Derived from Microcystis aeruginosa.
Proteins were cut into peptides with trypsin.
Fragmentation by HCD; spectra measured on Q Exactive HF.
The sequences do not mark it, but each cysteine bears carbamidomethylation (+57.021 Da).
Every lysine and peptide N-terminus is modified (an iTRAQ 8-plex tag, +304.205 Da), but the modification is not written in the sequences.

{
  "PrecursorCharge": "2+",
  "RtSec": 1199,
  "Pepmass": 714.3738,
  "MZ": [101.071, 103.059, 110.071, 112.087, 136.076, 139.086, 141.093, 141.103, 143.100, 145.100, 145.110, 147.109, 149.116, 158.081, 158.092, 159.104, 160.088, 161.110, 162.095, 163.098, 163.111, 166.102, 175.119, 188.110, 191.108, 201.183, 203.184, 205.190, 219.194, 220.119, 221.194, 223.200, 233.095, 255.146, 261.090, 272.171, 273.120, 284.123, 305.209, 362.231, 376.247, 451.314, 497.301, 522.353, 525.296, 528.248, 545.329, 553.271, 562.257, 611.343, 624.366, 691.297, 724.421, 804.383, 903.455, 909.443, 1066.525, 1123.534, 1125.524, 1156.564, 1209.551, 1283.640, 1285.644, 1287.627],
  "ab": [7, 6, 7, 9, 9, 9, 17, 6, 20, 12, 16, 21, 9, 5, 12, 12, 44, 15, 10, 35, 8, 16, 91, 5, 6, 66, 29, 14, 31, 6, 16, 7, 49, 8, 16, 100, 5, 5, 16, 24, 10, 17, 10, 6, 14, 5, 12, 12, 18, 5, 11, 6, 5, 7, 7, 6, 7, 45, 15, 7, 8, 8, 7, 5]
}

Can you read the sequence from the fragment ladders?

Precursor m/z 714.3738 at 2+ works out to 1426.733 Da neutral mass.

y series (read from the C-terminus; start 19.018, water plus a proton):
y1 175.119: +156.101 = R
y? 562.257: +387.138 = a gap that this step does not resolve
y? 691.297: +129.040 = E
y? 804.383: +113.086 = L/I
y? 903.455: +99.072 = V
y? 1066.525: +163.070 = Y
Remainder from the last y ion to MH+: 361.22 = G with the terminal +304.21

b series, read from the N-terminus, starting from a proton (1.007):
b1 362.231: +361.224 = G with the terminal +304.21
b2 525.296: +163.065 = Y
b3 624.366: +99.070 = V

Sequence with mass gaps: GYVLE<387.138>R. Read L as L or I.

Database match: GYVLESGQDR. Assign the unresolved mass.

Gap 387.138 -> SGQD (387.139)
Whole peptide: calculated 1426.736 Da, measured 1426.733.

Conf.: near certain, 99%
Fragment annotation:
101.071  imm Q
112.087  imm R-NH3
136.076  imm Y
158.092  y1-NH3
175.119  y1
273.120  y2-NH3
362.231  b1
497.301  a2
525.296  b2
562.257  y5
624.366  b3
691.297  y6
804.383  y7
903.455  y8
1066.525  y9